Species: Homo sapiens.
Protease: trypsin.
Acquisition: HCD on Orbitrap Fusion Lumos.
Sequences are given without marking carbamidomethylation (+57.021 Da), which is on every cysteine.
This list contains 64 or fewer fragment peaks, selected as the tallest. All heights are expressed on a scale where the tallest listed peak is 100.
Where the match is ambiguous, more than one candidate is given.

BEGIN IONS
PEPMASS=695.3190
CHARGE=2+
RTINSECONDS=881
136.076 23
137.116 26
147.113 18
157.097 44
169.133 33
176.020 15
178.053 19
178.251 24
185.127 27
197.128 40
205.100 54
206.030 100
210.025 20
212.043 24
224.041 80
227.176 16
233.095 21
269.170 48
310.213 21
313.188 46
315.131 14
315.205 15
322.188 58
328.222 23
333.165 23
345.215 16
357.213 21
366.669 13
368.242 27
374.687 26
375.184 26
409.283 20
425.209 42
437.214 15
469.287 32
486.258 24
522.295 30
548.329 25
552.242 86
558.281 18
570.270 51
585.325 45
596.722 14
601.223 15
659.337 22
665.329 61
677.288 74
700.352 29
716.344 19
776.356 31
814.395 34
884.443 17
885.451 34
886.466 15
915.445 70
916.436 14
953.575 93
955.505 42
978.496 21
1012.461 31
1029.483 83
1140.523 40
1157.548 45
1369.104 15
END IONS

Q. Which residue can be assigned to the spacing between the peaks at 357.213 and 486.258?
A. The gap is 129.045, which matches glutamate (E), residue mass 129.043.

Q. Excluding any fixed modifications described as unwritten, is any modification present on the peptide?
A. Yes. Present: a heavy SILAC label on R12.

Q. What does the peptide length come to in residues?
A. The peptide has 12 residues.

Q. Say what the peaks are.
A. 185.13 -> y1 +R[Label:13C(6)15N(4)], 357.21 -> y3 +TA, 486.26 -> y4 +E, 585.33 -> y5 +V, 700.35 -> y6 +D, 814.40 -> y7 +N, 915.45 -> y8 +T, 1029.48 -> y9 +N, 1157.55 -> y10 +Q, 233.10 -> b2 +TM, 1012.46 -> y9-NH3, 1140.52 -> y10-NH3, 570.27 -> y10-H2O^2+, 205.10 -> a2, 333.17 -> a3

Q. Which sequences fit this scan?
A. TMQNTNDVETAR[Label:13C(6)15N(4)] (confidence 99%)

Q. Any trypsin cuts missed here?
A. No missed sites.

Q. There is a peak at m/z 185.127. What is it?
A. m/z 185.127 corresponds to y1, i.e. the last residue (R), charge 1+.

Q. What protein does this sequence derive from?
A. Catenin beta-1 (CTNNB1, P35222), residues 201 to 212.

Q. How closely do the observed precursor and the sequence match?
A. The theoretical m/z is 695.3188, which gives an error of +0.3 ppm.